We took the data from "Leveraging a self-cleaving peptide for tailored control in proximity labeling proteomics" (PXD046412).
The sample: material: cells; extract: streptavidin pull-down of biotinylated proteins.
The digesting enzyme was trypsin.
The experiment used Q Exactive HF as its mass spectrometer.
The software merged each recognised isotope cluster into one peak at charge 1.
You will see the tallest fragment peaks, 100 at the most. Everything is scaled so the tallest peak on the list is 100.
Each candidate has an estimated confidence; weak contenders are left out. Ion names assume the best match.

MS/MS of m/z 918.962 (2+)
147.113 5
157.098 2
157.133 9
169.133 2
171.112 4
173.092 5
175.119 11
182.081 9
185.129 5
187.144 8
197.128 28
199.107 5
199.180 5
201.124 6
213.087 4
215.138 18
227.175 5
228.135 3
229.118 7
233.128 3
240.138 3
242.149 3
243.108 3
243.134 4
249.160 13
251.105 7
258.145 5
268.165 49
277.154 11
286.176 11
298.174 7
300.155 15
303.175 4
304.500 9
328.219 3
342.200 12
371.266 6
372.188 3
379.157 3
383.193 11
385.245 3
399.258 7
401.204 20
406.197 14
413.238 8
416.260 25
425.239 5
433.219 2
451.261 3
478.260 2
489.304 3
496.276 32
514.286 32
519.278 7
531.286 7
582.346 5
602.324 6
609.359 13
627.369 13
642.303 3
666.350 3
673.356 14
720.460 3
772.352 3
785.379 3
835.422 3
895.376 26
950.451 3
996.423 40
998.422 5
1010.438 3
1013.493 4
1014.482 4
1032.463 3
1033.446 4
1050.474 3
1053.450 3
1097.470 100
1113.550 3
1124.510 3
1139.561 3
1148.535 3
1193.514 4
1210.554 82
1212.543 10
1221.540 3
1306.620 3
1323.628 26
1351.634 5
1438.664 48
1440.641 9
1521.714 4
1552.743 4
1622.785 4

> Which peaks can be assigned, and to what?
175.119 = y1; 303.175 = y2; 416.260 = y3; 531.286 = y4; 602.324 = y5; 673.356 = y6; 895.376 = y7; 996.423 = y8; 1097.470 = y9; 1210.554 = y10; 1323.628 = y11; 1438.664 = y12; 1622.785 = y14; 215.138 = b2; 286.176 = b3; 399.258 = b4; 514.286 = b5; 627.369 = b6; 1306.620 = b12; 1193.514 = y10-NH3; 197.128 = b2-H2O; 268.165 = b3-H2O; 496.276 = b5-H2O; 609.359 = b6-H2O; 187.144 = a2; 371.266 = a4; 157.133 = int. AI-CO; 173.092 = int. TA; 185.129 = int. AI; 199.180 = int. IL-CO; 201.124 = int. ID-CO; 227.175 = int. IL; 229.118 = int. ID; 242.149 = int. IQ; 300.155 = int. AID; 342.200 = int. IDI; 401.204 = int. TAID; 413.238 = int. AIDI

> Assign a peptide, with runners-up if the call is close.
LTAIDILTTC[+119.0041]AADIQR
Confidence: 90%

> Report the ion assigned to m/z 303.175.
m/z 303.175 is labelled y2, which refers to the last 2 residues (QR), charge 1+.

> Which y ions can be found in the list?
y1, y2, y3, y4, y5, y6, y7, y8, y9, y10, y11, y12 and y14.